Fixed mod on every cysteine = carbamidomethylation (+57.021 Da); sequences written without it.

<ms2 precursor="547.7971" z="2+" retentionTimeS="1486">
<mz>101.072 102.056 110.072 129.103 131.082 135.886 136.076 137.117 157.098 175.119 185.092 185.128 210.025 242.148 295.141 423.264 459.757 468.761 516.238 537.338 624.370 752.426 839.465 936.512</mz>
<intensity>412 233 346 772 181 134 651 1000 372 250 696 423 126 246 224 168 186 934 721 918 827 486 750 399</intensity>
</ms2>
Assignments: 185.128 = y1 +R[Label:13C(6)15N(4)], 242.148 = y2 +G, 537.338 = y5 +PVV, 624.370 = y6 +S, 752.426 = y7 +Q, 839.465 = y8 +S, 936.512 = y9 +P, 468.761 = y9 2+, 423.264 = y4-NH3, 459.757 = y9-H2O 2+, 131.082 = a2, 129.103 = int(VG-CO), 157.098 = int(VG), 185.092 = int(PS), 101.072 = Imm-Q
Possible peptides:
* GTPSQSPVVGR[Label:13C(6)15N(4)] - 99%
Modifications: a heavy SILAC label on R11 | Elemental formula: C39[13C]6H77N11[15N]4O16 | Explained intensity: 68% | Backbone bonds with an ion: 7 of 10

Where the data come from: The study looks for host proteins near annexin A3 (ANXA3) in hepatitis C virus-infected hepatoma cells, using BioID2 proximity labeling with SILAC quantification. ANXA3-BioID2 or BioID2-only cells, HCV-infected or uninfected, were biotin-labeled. Sample conditions: organism: Homo sapiens; hepatitis C virus; strain: Huh7.5; material: cell lysate streptavidin pull-down; extract: biotinylated proteins, streptavidin enrichment, in-gel trypsin digest. Proteins were cut into peptides with trypsin. Instrument = Q Exactive; fragmentation = HCD.